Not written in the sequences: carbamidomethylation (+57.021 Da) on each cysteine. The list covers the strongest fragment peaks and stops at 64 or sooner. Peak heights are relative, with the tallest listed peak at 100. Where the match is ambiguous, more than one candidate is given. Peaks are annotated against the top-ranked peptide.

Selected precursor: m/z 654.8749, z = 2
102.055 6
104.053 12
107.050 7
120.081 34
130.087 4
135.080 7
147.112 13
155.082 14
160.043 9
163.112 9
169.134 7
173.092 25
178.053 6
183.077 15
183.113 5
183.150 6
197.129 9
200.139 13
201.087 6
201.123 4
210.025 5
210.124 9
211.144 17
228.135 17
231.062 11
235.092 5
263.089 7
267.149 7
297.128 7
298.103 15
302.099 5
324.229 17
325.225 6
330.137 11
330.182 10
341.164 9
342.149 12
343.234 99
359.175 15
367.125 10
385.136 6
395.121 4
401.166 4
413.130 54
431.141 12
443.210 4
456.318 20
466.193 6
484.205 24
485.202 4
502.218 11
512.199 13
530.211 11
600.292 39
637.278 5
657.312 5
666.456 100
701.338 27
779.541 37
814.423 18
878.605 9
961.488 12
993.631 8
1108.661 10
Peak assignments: [(102.06, "a1"), (130.09, "y1-NH3"), (147.11, "y1"), (169.13, "int PV-CO"), (173.09, "a2"), (183.08, "b2-H2O"), (183.15, "int IP-CO"), (197.13, "int PV"), (201.09, "b2"), (211.14, "int IP"), (231.06, "int DD"), (298.10, "b3-H2O"), (302.10, "int ADD"), (324.23, "int IPI"), (325.23, "y3-H2O"), (343.23, "y3"), (401.17, "int ADDV"), (413.13, "b4-H2O"), (431.14, "b4"), (456.32, "y4"), (502.22, "a5"), (512.20, "b5-H2O"), (530.21, "b5"), (666.46, "y6"), (779.54, "y7"), (878.61, "y8"), (993.63, "y9"), (1108.66, "y10")]
Interpretation: EADDVIPILPVK (0.99)
Molecular formula: C60H101N13O19; Calculated mass: 1307.7337 Da; Error: +1.2 ppm; Measured neutral mass: 1307.735 Da

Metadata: Peptides were generated by digestion with trypsin. Fragment spectra were generated by HCD and measured on Q Exactive.